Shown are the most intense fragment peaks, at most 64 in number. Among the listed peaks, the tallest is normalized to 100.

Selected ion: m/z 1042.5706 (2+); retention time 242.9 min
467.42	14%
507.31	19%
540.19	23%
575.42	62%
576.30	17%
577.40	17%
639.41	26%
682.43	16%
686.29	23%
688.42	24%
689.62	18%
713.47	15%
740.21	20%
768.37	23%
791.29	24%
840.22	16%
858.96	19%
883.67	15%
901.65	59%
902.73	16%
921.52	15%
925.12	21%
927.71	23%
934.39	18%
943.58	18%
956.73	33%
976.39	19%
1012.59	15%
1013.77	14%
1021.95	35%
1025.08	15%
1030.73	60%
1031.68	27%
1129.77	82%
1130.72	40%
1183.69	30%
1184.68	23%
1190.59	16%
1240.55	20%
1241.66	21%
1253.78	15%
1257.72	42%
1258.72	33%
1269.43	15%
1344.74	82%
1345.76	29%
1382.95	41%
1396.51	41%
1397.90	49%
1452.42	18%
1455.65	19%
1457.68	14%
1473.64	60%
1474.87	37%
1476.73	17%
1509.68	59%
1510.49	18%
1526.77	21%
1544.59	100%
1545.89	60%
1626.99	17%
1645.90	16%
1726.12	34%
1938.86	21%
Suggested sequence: IEVVVAESQVENVIDTIVK, firm
Error: -7.0 ppm; Matched intensity: 56%
Matched peaks: {"540.19": "b5", "575.42": "y5", "576.30": "y5 13C", "688.42": "y6", "740.21": "b7", "883.67": "y8-H2O", "901.65": "y8", "902.73": "y8 13C", "921.52": "y17++", "1012.59": "y9-H2O", "1030.73": "y9", "1031.68": "y9 13C", "1129.77": "y10", "1130.72": "y10 13C", "1183.69": "b11", "1184.68": "b11 13C", "1257.72": "y11", "1258.72": "y11 13C", "1344.74": "y12", "1345.76": "y12 13C", "1396.51": "b13", "1473.64": "y13", "1509.68": "b14", "1510.49": "b14 13C", "1526.77": "y14-H2O", "1544.59": "y14", "1726.12": "b16"}

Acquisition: Recorded for this sample: organism: Homo sapiens; material: decellularized breast tissue extracellular matrix; method: nanoLC-MS/MS, LTQ-Orbitrap Elite. Digest: trypsin. Dissociation method: CID. The fragment scans are low resolution (about ±0.5 m/z).